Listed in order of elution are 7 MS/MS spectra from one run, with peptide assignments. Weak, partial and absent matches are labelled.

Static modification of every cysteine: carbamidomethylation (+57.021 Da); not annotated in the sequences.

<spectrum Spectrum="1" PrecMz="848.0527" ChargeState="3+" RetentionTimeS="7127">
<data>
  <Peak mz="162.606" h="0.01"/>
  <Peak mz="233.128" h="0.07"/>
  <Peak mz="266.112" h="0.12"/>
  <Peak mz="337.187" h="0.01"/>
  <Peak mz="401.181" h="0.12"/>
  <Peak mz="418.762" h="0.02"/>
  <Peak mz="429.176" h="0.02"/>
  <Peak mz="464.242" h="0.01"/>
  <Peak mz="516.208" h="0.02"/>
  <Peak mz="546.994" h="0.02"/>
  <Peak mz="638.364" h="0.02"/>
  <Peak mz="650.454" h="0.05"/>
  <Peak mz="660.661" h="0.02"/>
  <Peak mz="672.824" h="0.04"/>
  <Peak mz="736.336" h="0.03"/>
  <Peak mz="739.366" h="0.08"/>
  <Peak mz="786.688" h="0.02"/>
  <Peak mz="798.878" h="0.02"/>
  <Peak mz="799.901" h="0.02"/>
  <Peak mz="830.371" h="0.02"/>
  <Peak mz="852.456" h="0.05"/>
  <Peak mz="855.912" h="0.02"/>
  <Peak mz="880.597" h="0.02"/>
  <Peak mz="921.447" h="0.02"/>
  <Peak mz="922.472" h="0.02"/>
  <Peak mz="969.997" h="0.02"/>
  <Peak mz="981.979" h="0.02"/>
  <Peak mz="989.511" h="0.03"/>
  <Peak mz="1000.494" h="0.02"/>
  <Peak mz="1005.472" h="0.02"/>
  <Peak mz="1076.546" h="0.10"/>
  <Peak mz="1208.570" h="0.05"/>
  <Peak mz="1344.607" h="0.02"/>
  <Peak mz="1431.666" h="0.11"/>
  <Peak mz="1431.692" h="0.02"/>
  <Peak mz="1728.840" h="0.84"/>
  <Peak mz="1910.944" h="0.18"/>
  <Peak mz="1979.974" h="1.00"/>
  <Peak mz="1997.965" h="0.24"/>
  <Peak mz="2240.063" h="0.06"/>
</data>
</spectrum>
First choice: EGPYS(+79.97)SLPSLSHMSHIFQSTTR
Reliability: 40%
Not ruled out: EGPYSS(+79.97)LPSLSHMSHIFQSTTR 30%; EGPYSSLPS(+79.97)LSHMSHIFQSTTR 15%
Too few site-determining ions to place the modification firmly.
From protein: Pleckstrin homology domain-containing family A member 2-like (LOC113106977, A0A6P6PVP8) | Observed mass: 2541.136 Da
Peak annotations (best match):
464.242 → y4
739.366 → y6
852.456 → y7
989.511 → y8
1076.546 → y9
672.824 → y11²⁺
1431.692 → y12
1728.840 → y15
855.912 → y15-H2O²⁺
1910.944 → y17-H2O
1997.965 → y18-H3PO4
266.112 → b3-H2O
429.176 → b4-H2O
516.208 → b5-H3PO4

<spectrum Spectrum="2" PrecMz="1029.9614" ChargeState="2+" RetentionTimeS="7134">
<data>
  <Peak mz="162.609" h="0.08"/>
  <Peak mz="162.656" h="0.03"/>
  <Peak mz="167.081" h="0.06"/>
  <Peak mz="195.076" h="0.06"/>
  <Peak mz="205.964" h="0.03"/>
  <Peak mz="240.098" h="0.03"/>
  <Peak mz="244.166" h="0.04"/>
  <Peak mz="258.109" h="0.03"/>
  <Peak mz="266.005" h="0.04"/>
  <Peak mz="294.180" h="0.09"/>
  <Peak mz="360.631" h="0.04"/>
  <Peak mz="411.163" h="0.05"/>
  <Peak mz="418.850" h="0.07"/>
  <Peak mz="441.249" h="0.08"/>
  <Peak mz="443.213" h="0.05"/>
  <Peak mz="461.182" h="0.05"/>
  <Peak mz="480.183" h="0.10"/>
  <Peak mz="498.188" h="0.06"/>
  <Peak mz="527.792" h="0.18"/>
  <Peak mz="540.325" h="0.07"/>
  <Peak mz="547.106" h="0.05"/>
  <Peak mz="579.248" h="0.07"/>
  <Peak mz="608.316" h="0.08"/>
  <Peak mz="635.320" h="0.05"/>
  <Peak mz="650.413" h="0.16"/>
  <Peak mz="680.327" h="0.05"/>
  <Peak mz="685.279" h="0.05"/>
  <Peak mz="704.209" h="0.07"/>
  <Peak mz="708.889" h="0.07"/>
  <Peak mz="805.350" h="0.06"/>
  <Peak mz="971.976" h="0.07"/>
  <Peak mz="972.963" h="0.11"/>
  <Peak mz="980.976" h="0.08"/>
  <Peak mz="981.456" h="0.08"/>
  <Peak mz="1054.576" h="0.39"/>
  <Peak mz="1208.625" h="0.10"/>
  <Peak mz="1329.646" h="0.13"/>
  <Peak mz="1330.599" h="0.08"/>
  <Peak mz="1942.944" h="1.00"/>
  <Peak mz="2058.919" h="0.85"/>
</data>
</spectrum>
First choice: (-17.03)-QQGNSVSS(+79.97)PKDNVDVFFK
Reliability: 60%
Not ruled out: (-17.03)-QQGNSVS(+79.97)SPKDNVDVFFK 20%; (-17.03)-QQGNS(+79.97)VSSPKDNVDVFFK 5%
Too few site-determining ions to place the modification firmly.
From protein: ARF GTPase-activating protein GIT2a isoform X1 (git2a, A0A6P6P8Z6) | Observed mass: 2057.908 Da
Peak annotations (best match):
294.180 → y2
441.249 → y3
540.325 → y4
1208.625 → y10
240.098 → b2
411.163 → b4
498.188 → b5
480.183 → b5-H2O
579.248 → b6-H2O
980.976 → precursor-H3PO4²⁺
2058.919 → precursor

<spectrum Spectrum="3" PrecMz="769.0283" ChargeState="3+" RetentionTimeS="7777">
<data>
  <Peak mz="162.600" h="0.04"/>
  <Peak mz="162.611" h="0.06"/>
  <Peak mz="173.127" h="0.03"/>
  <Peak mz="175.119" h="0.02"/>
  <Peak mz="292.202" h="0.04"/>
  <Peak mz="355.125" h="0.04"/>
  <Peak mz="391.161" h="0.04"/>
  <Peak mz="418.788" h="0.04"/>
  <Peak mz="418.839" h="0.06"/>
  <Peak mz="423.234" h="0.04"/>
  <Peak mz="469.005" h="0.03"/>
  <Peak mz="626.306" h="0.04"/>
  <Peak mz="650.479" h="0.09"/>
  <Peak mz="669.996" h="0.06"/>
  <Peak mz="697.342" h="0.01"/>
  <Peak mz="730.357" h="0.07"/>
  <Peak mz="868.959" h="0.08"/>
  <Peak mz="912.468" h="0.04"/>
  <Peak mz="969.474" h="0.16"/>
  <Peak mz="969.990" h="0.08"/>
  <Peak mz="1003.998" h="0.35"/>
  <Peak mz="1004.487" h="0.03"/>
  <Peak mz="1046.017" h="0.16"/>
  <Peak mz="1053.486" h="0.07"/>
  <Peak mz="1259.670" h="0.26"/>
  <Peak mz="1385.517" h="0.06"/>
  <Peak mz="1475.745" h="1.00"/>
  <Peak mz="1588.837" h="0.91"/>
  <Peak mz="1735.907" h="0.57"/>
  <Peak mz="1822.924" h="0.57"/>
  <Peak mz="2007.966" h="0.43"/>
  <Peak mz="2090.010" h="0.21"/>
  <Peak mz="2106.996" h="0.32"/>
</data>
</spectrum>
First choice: VTS(+79.97)DSFISELVSDREGQISR
Reliability: 85%
Mass error: -0.2 ppm | From protein: Tectonin beta-propeller repeat-containing protein 1 (LOC113111770, A0A6P6QH41) | Observed mass: 2304.063 Da
Peak annotations:
175.119 → y1
423.234 → y7²⁺
1259.670 → y11
1475.745 → y13
1588.837 → y14
1735.907 → y15
1822.924 → y16
969.474 → y17²⁺
1003.998 → y18-H3PO4²⁺
173.127 → a2

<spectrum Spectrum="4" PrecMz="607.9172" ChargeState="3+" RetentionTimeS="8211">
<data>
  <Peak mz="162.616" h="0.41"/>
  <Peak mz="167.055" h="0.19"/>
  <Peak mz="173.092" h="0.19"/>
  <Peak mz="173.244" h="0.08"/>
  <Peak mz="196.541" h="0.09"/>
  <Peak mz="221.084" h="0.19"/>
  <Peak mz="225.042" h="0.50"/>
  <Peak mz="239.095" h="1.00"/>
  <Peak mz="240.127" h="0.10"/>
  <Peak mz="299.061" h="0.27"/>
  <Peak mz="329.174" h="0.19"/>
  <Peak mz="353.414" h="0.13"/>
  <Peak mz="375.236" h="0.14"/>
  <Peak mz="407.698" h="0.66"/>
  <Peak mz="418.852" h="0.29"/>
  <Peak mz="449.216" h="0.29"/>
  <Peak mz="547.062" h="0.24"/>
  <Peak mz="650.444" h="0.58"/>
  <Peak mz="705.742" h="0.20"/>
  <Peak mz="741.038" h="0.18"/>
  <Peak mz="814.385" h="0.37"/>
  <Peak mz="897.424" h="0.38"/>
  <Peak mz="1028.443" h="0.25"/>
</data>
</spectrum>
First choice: TAGTSFMMT(+79.97)PY(+79.97)VVTR
Reliability: 90%
Mass error: +1.0 ppm | Observed mass: 1820.730 Da
Peak annotations:
375.236 → y3
814.385 → y6
407.698 → y6²⁺
173.092 → b2
897.424 → y7-H3PO4
449.216 → y7-H3PO4²⁺
1028.443 → y8-H3PO4

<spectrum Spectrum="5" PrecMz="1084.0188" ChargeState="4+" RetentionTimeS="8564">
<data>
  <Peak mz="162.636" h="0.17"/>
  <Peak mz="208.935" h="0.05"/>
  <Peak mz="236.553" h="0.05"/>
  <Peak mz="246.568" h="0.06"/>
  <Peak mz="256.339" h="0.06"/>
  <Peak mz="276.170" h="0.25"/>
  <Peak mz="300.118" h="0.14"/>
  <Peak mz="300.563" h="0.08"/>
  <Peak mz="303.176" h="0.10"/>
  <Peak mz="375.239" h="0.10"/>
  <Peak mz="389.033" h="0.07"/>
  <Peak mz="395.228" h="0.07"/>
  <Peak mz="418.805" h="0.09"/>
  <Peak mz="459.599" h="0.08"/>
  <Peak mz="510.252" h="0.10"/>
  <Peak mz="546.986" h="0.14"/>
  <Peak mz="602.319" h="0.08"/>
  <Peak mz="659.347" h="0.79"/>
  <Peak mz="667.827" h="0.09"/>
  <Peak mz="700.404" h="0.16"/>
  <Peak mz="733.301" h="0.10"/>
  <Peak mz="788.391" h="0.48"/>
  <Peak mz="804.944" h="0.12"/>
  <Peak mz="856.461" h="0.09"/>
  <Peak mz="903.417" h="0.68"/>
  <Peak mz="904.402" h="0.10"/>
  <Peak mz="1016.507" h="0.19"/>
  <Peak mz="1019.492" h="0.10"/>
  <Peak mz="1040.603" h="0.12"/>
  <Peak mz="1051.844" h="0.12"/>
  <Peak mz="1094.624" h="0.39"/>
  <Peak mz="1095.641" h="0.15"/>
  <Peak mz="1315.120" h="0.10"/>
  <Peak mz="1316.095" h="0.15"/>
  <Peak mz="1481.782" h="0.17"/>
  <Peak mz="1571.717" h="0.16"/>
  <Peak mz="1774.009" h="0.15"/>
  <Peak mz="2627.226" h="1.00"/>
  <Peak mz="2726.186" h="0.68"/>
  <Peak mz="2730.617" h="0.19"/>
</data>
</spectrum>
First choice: FKVPLDPSPLPSDIT(+79.97)PSLTIKEESEEEEELDEGGLEQR
Reliability: 35%
Not ruled out: FKVPLDPSPLPSDITPS(+79.97)LTIKEESEEEEELDEGGLEQR 15%; FKVPLDPSPLPSDITPSLTIKEES(+79.97)EEEEELDEGGLEQR 15%; FKVPLDPSPLPS(+79.97)DITPSLTIKEESEEEEELDEGGLEQR 10%
Too few site-determining ions to place the modification firmly.
Observed mass: 4332.046 Da
Peak annotations (best match):
303.176 → y2
602.319 → y5
659.347 → y6
788.391 → y7
903.417 → y8
1016.507 → y9
1571.717 → y27²⁺
276.170 → b2
375.239 → b3
700.404 → b6
1094.624 → b10
1315.120 → y23-NH3²⁺
300.118 → int DPS
395.228 → int PSPL
510.252 → int PLDPS

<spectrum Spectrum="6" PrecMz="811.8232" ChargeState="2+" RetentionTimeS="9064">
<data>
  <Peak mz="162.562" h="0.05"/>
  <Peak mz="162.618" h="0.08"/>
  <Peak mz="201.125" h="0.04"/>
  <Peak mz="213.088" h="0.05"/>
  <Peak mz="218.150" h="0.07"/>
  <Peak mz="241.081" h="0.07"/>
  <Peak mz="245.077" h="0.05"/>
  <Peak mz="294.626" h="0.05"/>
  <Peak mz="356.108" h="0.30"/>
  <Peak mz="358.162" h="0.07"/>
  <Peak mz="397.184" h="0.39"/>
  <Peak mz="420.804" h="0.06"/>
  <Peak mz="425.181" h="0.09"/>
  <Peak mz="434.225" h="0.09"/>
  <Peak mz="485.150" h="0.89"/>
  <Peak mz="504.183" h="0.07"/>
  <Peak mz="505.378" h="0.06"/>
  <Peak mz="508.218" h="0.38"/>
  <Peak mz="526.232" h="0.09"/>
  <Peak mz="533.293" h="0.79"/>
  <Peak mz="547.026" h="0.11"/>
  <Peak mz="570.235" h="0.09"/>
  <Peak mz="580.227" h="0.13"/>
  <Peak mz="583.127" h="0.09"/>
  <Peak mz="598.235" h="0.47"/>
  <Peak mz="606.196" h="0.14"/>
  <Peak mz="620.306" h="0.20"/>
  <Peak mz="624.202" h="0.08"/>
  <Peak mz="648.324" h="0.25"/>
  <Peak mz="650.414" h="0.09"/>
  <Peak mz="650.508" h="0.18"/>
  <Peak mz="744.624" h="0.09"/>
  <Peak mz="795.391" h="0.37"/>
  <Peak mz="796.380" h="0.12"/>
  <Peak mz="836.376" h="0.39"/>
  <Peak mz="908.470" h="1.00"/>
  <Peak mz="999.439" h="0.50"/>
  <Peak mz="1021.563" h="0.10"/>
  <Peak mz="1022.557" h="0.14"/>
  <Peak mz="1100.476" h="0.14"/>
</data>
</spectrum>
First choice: (-17.03)-QPS(+79.97)FTYSEWTDAK
Reliability: 99%
Mass error: -1.2 ppm | Observed mass: 1621.632 Da
Peak annotations:
218.150 → y2
434.225 → y4
620.306 → y5
836.376 → y7
999.439 → y8
1100.476 → y9
624.202 → b5
201.125 → y2-NH3
425.181 → b4-H3PO4
526.232 → b5-H3PO4
606.196 → b5-H2O

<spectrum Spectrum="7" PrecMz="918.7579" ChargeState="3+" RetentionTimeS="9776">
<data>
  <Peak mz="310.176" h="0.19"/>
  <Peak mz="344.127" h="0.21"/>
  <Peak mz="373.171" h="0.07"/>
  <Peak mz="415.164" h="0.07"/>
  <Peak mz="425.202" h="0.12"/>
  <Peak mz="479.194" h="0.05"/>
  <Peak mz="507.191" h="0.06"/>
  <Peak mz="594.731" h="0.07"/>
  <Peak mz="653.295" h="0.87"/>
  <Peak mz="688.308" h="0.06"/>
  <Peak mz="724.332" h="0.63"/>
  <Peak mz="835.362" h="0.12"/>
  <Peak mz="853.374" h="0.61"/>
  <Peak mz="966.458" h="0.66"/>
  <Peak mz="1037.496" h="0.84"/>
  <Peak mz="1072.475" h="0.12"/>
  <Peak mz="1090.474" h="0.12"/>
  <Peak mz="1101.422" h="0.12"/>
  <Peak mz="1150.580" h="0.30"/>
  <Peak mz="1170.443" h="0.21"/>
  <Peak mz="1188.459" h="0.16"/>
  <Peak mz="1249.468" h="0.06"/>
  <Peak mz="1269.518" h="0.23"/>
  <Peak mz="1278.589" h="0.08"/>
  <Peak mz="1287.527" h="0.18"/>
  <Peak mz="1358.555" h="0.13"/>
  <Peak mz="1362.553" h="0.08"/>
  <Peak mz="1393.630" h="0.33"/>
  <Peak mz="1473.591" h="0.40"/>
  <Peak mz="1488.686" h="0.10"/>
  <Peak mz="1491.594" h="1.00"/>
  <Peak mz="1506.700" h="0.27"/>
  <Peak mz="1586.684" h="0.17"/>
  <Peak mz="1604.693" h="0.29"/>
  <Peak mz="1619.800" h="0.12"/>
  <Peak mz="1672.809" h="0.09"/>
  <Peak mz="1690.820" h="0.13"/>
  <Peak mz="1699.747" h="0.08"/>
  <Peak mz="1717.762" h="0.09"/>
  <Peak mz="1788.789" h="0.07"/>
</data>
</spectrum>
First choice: ELS(+79.97)NEHVTESVADLLALEAPMDYK
Reliability: 65%
Not ruled out: ELSNEHVT(+79.97)ESVADLLALEAPMDYK 25%
Too few site-determining ions to place the modification firmly.
From protein: Transporter (LOC113093910, A0A6P6P2N5) | Observed mass: 2753.252 Da
Peak annotations (best match):
310.176 → y2
425.202 → y3
653.295 → y5
724.332 → y6
853.374 → y7
966.458 → y8
1037.496 → y9
1150.580 → y10
1491.594 → b13
1604.693 → b14
1717.762 → b15
1788.789 → b16
835.362 → y7-H2O
1101.422 → b9-H2O
1188.459 → b10-H2O
594.731 → b10-H2O²⁺
1287.527 → b11-H2O
1278.589 → b12-H3PO4
1358.555 → b12-H2O
1393.630 → b13-H3PO4
1473.591 → b13-H2O
1506.700 → b14-H3PO4
1586.684 → b14-H2O
1619.800 → b15-H3PO4
1699.747 → b15-H2O
1690.820 → b16-H3PO4
344.127 → int PMD
373.171 → int SVAD
415.164 → int APMD
507.191 → int PMDY

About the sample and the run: organism=Carassius carassius. The study asks how protein phosphorylation in the brain and liver of the anoxia-tolerant crucian carp changes during anoxia and reoxygenation. Fish were kept 5 days in normoxia, 5 days in anoxia, or 5 days in anoxia followed by 1 day of reoxygenation, and phosphopeptides were quantified label-free. This deposit holds only brain runs. Recorded for this sample: material: brain; extract: phosphopeptides (TiO2 enrichment). Protease used: trypsin. Tandem mass spectra were obtained on Q Exactive.